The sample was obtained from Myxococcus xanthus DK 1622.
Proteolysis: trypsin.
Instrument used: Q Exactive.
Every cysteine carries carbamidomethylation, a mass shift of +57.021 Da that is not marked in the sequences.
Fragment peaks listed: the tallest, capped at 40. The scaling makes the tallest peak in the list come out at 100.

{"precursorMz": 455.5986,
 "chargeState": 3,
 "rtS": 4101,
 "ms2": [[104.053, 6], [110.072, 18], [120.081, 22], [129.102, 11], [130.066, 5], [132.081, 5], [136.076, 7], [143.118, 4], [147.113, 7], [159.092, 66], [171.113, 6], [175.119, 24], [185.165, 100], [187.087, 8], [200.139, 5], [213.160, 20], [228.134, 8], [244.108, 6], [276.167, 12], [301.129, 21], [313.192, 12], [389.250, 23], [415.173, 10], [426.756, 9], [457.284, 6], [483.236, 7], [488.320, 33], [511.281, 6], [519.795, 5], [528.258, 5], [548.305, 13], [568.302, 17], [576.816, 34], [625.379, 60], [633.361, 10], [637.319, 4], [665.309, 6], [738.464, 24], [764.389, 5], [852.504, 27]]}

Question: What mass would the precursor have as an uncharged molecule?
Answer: Taking the proton mass 1.00728 off the m/z and then multiplying by 3 gives 1363.774 Da.

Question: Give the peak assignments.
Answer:
175.119  y1
276.167  y2
389.250  y3
488.320  y4
625.379  y5
313.192  y5 2+
738.464  y6
852.504  y7
426.756  y7 2+
519.795  y8 2+
548.305  y9 2+
576.816  y10 2+
633.361  y11 2+
213.160  b2
511.281  y8-NH3 2+
568.302  y10-NH3 2+
185.165  a2
143.118  internal-LG-CO
171.113  internal-LG
200.139  internal-NL-CO
228.134  internal-NL
244.108  internal-GW
301.129  internal-WN
415.173  internal-GGWN
110.072  H immonium
159.092  W immonium

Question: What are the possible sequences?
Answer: VLGGWNLHVLTR
Match probability: 99%

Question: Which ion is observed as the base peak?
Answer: m/z 185.165 is assigned as a2, that is, the first 2 residues (VL), charge 1+, minus CO.

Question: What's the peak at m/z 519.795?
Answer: For m/z 519.795, the assignment is y8 2+: the last 8 residues (WNLHVLTR), charge 2+.

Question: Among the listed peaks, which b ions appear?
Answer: b2.